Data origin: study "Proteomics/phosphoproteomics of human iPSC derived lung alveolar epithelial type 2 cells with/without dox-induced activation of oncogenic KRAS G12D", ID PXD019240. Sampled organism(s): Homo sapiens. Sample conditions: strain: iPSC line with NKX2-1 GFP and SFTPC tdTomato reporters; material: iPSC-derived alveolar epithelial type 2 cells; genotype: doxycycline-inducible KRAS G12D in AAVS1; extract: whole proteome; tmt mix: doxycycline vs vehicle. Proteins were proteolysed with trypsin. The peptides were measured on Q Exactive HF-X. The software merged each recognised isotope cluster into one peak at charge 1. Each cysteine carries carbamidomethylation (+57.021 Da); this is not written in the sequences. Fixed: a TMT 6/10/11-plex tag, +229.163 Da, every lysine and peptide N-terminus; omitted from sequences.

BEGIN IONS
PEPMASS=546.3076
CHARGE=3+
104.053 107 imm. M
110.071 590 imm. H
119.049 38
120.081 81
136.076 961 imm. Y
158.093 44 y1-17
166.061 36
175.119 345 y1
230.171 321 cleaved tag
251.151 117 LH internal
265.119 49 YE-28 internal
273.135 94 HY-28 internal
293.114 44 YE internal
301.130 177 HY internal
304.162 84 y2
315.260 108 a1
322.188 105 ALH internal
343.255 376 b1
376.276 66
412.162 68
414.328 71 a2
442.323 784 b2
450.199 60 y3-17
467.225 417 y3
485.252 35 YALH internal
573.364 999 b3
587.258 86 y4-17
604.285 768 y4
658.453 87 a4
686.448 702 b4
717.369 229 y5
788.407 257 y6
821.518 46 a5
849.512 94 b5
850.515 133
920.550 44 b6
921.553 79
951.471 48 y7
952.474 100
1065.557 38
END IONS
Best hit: LVMLYALHYER
Estimated confidence: 99%
Mods: only the fixed ones
Chemical formula: C74[13C]4H122N17[15N]O18S
Error: -0.0 ppm
Backbone bonds with an ion: 10 of 10
Taxon: Homo sapiens
Precursor neutral mass: 1635.901 Da